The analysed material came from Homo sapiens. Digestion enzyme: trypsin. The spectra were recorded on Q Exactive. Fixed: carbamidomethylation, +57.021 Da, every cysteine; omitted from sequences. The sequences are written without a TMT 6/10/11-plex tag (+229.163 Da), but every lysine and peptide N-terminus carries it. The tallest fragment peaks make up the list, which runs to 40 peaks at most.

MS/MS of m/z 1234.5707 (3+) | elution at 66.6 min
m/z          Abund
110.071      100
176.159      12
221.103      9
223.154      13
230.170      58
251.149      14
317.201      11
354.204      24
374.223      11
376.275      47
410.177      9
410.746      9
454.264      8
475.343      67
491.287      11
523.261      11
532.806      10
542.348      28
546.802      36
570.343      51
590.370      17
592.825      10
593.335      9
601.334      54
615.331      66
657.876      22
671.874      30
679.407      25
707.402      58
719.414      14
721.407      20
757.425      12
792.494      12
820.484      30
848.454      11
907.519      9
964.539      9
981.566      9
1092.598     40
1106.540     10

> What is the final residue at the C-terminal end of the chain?
It is lysine (K).

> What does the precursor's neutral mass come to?
Subtract 1.00728 from the m/z and multiply the result by 3: 3700.690 Da.

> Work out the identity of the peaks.
110.071 = Imm-H | 223.154 = internal HI-CO | 230.170 = intact tag | 251.149 = internal HI | 317.201 = b1 | 354.204 = b5²⁺ | 374.223 = b2 | 376.275 = y1 | 410.177 = internal SGQH | 410.746 = b6²⁺ | 454.264 = b7²⁺ | 475.343 = y2 | 542.348 = a4 | 546.802 = b9²⁺ | 570.343 = b4 | 590.370 = y3 | 615.331 = b10²⁺ | 671.874 = b11²⁺ | 679.407 = a5 | 707.402 = b5 | 719.414 = y4 | 721.407 = b12²⁺ | 792.494 = a6 | 820.484 = b6 | 848.454 = y5 | 907.519 = b7 | 964.539 = b8 | 1092.598 = b9 | 1106.540 = y7

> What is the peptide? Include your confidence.
SGPVHISGQHLVAVEEDAES[Phospho]EDEEEEDVK
Confidence: 0.99
Close rivals: none